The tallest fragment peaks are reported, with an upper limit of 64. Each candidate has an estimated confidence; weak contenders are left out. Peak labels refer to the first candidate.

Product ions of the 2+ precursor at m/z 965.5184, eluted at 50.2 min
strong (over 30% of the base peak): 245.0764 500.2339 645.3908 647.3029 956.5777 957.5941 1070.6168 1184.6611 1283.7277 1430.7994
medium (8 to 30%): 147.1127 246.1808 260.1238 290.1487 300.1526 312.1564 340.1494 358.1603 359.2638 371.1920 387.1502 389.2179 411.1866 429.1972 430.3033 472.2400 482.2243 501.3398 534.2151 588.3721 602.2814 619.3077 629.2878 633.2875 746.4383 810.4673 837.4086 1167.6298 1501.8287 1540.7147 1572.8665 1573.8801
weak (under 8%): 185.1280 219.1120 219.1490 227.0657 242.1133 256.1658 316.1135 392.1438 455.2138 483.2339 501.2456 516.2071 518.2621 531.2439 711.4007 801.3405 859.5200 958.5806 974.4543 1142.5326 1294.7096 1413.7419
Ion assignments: 147.1127: y1 | 185.1280: internal IA | 219.1120: internal AF | 227.0657: b2-H2O | 245.0764: b2 | 246.1808: y2 | 256.1658: internal IAA | 290.1487: internal AAF | 300.1526: internal DIA | 340.1494: b3-H2O | 358.1603: b3 | 359.2638: y3 | 371.1920: internal DIAA | 389.2179: internal AAFV | 411.1866: b4-H2O | 429.1972: b4 | 430.3033: y4 | 472.2400: a5 | 482.2243: b5-H2O | 500.2339: b5 | 501.3398: y5 | 588.3721: y6 | 619.3077: a6 | 629.2878: b6-H2O | 645.3908: y7 | 647.3029: b6 | 746.4383: y8 | 859.5200: y9 | 956.5777: y10 | 974.4543: b9 | 1070.6168: y11 | 1167.6298: y12-NH3 | 1184.6611: y12 | 1283.7277: y13 | 1430.7994: y14 | 1501.8287: y15 | 1572.8665: y16 | 1573.8801: y16 isotope
Peptide call: EDIAAFVNNPLTGSAALVK (99%)
Mods: none
Chemical formula: C86H140N22O28
Monoisotopic mass: 1929.0207 Da
Explained intensity: 76%
Backbone bonds with an ion: 17 of 18
From protein: Uncharacterized protein (NEZAVI_LOCUS7854, A0A9P0MPH9)
Taxon: Nezara viridula

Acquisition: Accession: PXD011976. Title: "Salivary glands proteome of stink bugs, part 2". The biological source of the sample is Nezara viridula. Conditions of this sample: material: salivary glands; sex and stage: mature female; extract: soluble protein extract, trypsin digest. Digestion: trypsin. Instrument used: Q Exactive Plus.